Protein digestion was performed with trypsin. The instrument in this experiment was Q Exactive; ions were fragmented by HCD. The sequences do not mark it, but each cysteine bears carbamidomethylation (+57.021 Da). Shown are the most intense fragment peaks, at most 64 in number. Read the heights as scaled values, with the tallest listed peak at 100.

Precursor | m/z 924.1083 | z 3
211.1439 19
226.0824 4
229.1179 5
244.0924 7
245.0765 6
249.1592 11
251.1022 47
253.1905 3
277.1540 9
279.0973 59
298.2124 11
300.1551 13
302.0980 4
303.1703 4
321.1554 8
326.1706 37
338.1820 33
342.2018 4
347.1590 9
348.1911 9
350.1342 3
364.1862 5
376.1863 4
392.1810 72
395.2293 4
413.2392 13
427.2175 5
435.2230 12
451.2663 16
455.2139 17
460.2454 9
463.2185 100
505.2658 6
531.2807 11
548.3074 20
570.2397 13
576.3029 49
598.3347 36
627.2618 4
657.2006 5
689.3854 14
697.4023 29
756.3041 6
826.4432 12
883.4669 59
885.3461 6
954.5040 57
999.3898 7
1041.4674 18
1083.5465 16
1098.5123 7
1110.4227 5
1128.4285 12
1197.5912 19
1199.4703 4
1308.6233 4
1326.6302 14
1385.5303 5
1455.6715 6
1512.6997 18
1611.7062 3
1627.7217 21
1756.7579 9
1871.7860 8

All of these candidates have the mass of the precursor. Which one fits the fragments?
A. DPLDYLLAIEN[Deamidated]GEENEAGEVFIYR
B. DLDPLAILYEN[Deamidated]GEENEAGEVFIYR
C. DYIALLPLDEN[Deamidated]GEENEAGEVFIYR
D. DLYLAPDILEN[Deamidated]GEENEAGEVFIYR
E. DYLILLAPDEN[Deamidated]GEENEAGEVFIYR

The answer is C. The number of matched b and y ions is 15 for A, 15 for B, 21 for C, 18 for D and 18 for E.

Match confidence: high
Fragment assignments: LP internal at 211.1439, EN-H2O internal at 226.0824, LD internal at 229.1179, EN internal at 244.0924, DE internal at 245.0765, YI-CO internal at 249.1592, a2 at 251.1022, YI internal at 277.1540, b2 at 279.0973, IAL internal at 298.2124, EN[Deamidated]G internal at 302.0980, y2-NH3 at 321.1554, PLD internal at 326.1706, y2 at 338.1820, YIA internal at 348.1911, a3 at 364.1862, EVF internal at 376.1863, b3 at 392.1810, a4 at 435.2230, y3 at 451.2663, PLDE internal at 455.2139, b4 at 463.2185, a5 at 548.3074, PLDEN[Deamidated] internal at 570.2397, b5 at 576.3029, y4 at 598.3347, PLDEN[Deamidated]G internal at 627.2618, b6 at 689.3854, y5 at 697.4023, y6 at 826.4432, y7 at 883.4669, y8 at 954.5040, y18++ at 1041.4674, y9 at 1083.5465, y10 at 1197.5912, y11-H2O at 1308.6233, y11 at 1326.6302, y12 at 1455.6715, y13 at 1512.6997, y14 at 1627.7217, y15 at 1756.7579, y16 at 1871.7860